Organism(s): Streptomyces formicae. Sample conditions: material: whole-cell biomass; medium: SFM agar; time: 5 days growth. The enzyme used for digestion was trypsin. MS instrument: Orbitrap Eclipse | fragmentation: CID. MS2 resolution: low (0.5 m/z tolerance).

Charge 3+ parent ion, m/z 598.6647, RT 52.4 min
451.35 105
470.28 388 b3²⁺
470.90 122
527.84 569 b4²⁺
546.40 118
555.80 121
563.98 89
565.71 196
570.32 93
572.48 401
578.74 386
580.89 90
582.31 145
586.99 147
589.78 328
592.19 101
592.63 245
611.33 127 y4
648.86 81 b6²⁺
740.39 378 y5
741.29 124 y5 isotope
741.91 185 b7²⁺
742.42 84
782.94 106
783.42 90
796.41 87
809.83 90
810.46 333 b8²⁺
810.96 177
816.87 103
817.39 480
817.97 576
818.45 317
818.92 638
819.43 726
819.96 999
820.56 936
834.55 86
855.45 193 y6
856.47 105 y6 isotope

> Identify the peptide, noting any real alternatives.
(tmtpro)-K(tmtpro)SDDELWHR (very high)

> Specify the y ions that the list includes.
y4, y5 and y6.

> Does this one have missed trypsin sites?
No cut occurred after K1, so the count is 1.